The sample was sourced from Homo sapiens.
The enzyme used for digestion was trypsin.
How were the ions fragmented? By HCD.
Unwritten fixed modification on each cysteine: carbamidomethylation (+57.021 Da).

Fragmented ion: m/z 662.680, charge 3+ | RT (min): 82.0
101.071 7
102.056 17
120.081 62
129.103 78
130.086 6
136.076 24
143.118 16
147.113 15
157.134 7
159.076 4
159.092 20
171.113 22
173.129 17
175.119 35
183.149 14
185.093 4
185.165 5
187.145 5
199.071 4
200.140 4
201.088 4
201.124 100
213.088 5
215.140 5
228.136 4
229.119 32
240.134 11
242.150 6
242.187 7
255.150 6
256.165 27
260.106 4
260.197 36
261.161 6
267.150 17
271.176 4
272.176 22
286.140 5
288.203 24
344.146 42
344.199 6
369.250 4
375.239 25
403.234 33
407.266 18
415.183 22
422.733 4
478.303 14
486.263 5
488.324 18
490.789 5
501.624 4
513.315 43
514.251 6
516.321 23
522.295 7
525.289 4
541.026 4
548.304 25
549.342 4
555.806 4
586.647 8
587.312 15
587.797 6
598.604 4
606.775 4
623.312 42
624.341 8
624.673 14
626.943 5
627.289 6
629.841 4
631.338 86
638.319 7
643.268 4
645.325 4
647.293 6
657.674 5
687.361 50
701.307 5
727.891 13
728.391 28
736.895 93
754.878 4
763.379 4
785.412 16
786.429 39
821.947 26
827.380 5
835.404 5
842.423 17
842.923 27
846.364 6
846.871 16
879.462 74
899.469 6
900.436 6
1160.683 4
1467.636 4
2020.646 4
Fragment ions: 201.12 a2, 736.90 y12(2+), 879.46 y15(2+), 687.36 y11(2+), 623.31 y10(2+), 344.15 b3, 786.43 y13(2+), 175.12 y1, 229.12 b2, 821.95 y14(2+), 548.30 y14(3+), 288.20 y2, 415.18 b4, 102.06 imm. E, 624.67 y16(3+) isotope, 727.89 y12-H2O(2+), 624.34 y16(3+), 586.65 y15(3+), 101.07 imm. Q, 344.20 y5(2+), 514.25 b5, 587.80 y9(2+), 286.14 int. DAV, 271.18 y2-NH3
Top hit: DLDAVVKATQEENRELR
Match confidence: 0.99
Formula: C82H140N26O31
Share of listed intensity explained: 41%
Species: Homo sapiens
Measured neutral mass: 1985.018 Da